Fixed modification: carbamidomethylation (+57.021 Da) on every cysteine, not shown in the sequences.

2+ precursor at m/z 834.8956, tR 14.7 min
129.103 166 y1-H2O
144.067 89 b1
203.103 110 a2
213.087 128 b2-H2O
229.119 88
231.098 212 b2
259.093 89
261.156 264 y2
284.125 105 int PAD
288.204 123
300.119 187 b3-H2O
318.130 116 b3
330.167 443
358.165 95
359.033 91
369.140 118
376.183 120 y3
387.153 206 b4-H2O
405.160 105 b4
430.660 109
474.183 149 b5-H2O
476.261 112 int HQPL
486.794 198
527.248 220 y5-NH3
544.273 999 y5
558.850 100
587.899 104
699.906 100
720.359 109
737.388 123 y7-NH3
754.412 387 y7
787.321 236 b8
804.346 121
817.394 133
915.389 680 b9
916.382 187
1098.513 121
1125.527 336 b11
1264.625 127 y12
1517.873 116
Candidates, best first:
  [+42.0106]-TSSSSSAHQPLPADNK, 0.99
PTMs: acetylation on the N-terminus | Explained intensity: 68% | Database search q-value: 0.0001 | Residues whose order the peaks leave open: S5-H8, P10-L11, P12-A13, N15-K16

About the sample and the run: Protease: trypsin. The technique used to fragment the peptides was HCD.